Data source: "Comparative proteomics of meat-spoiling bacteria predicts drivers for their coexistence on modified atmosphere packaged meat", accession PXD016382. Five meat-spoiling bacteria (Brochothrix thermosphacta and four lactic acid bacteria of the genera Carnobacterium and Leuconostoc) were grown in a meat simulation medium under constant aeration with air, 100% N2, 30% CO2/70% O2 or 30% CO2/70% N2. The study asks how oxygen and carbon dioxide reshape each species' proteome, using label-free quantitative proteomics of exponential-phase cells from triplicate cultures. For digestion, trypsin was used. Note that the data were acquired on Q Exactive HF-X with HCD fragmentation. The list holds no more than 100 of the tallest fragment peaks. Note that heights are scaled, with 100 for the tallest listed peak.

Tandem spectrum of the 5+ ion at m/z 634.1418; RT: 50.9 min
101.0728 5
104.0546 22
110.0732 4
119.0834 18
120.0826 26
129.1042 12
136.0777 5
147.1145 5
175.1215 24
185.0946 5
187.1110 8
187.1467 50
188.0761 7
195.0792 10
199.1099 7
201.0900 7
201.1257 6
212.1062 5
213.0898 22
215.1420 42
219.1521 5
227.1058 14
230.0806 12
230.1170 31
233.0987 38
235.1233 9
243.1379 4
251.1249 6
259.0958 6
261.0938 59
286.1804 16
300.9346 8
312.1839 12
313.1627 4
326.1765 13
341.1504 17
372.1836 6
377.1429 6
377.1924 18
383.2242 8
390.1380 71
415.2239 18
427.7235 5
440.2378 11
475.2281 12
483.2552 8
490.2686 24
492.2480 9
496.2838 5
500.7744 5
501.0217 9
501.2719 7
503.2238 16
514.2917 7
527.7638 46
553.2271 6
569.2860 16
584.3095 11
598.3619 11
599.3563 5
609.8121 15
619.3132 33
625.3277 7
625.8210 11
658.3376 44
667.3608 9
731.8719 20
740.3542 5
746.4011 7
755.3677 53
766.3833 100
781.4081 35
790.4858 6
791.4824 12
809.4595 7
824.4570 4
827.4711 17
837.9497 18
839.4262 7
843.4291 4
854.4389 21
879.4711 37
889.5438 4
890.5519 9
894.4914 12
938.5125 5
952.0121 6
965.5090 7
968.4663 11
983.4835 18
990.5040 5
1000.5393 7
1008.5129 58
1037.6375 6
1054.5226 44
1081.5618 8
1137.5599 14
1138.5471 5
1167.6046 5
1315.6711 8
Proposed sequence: TQSAKPITPENPDLIVFPHIEVDNQAHR
Confidence: very strong, 99%
Could also be: none
Modified residues: none
Share of listed intensity explained: 27%
Backbone bonds with an ion: 18 of 27
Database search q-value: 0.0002
Taxon: Carnobacterium maltaromaticum
Precursor neutral mass: 3165.673 Da
Order not shown by the fragments: T1-Q2, S3-T8, P9-N11, N24-Q25
Labelled peaks:
  175.1215 y1
  312.1839 y2
  383.2242 y3
  625.3277 y5
  313.1627 y5^2
  740.3542 y6
  839.4262 y7
  968.4663 y8
  1081.5618 y9
  609.8121 y10^2
  1315.6711 y11
  658.3376 y11^2
  731.8719 y12^2
  781.4081 y13^2
  837.9497 y14^2
  894.4914 y15^2
  952.0121 y16^2
  1000.5393 y17^2
  667.3608 y17^3
  230.1170 b2
  827.4711 b8
  1167.6046 b11
  584.3095 b11^2
  212.1062 b2-H2O
  213.0898 b2-NH3
  809.4595 b8-H2O
  326.1765 PDL internal
  341.1504 PEN internal
  101.0728 imm(Q)
  110.0732 imm(H)
  120.0826 imm(F)
Likely interfering peptide: MEEIFEISDR, charge 2, m/z 634.80; its peaks: b2 261.0938, b3 390.1380, y4 490.2686, b4 503.2238, y5 619.3132, y6 766.3833, y7 879.4711, y8 1008.5129, y9 1137.5599